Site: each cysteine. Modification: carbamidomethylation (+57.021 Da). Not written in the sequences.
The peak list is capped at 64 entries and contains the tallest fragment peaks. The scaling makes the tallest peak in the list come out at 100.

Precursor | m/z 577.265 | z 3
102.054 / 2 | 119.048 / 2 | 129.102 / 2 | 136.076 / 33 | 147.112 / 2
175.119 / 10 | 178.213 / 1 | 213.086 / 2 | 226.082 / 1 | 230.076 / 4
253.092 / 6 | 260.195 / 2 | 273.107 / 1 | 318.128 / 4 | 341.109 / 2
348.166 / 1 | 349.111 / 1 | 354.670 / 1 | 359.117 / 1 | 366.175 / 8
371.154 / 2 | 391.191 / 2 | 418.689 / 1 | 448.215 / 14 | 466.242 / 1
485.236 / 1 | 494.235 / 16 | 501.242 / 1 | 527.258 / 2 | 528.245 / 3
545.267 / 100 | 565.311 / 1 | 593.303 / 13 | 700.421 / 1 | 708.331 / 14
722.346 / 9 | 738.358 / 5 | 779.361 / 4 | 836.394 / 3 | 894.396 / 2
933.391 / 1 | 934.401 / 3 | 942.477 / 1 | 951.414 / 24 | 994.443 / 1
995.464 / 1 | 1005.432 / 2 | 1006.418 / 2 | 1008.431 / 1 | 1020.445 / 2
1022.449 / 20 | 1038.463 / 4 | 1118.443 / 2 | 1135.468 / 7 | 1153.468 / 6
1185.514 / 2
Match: DHLQVENDAYPGTDR
Match probability: 99%
Modified residues: none
Formula: C72H108N22O28
Theoretical neutral mass: 1728.7703 Da
Matched intensity: 84%
Backbone bonds with an ion: 12 of 14
Order not fixed by the main ion series: D1-H2, T13-D14
Explained peaks: y1 175.119, y3 391.191, y4 448.215, y5 545.267, y6 708.331, y6²⁺ 354.670, y7 779.361, y8 894.396, y9 1008.431, b2 253.092, b3 366.175, b4 494.235, b5 593.303, b6 722.346, b7 836.394, b8 951.414, b9 1022.449, b10 1185.514, y5-H2O 527.258, y5-NH3 528.245, b3-H2O 348.166, b9-NH3 1005.432, a4 466.242, a5 565.311, int(ND) 230.076, int(END-H2O) 341.109, int(END) 359.117, int(PGTD) 371.154, imm E 102.054, imm Y 136.076

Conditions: Protease for the digest: trypsin. Acquisition instrument: Orbitrap Fusion Lumos.